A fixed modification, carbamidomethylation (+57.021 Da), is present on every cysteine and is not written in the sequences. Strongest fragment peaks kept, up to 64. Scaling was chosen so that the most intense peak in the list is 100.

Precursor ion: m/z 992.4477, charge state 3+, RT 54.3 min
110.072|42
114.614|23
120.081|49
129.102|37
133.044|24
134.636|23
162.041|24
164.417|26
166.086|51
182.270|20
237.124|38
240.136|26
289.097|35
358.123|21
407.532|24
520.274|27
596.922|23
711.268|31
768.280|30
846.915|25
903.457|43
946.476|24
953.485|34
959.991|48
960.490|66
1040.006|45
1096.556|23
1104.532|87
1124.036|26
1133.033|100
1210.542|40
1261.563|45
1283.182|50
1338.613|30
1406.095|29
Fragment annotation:
m/z 166.086: y1 +F
m/z 237.124: y2 +A
m/z 711.268: y6
m/z 768.280: y7 +G
m/z 520.274: b4
m/z 1210.542: b9
m/z 1338.613: b10 +K
m/z 846.915: b14^2+
m/z 903.457: b15^2+ +L
m/z 959.991: b16^2+ +L
m/z 1040.006: b17^2+ +C
m/z 1104.532: b18^2+ +E
m/z 1133.033: b19^2+ +G
m/z 1261.563: b21^2+ +PC
m/z 240.136: b2-H2O
m/z 1124.036: b19-H2O^2+
m/z 289.097: internal CQ
m/z 120.081: F immonium
m/z 133.044: C(cam) immonium
m/z 960.490: b16^2+ iso1
Putative IDs:
- KEYVCQLCEKPGSLLLCEGPCCGAF	99%
Formula: C126H199N33O40S5; Monoisotopic mass: 2974.3156 Da; Intensity explained: 67%; Bond coverage: 12 of 24; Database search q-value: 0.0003; Organism: Homo sapiens; Neutral mass: 2974.321 Da; Order taken from the database: K1-V4, C5-E9, P11-L14, P20-C21, C22-G23

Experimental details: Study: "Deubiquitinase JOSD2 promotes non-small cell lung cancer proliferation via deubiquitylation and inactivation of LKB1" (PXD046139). Sample from Homo sapiens. Sample conditions: material: cell lysate affinity pull-down. Proteins were digested with trypsin. How were the spectra acquired? On Q Exactive Plus, using HCD.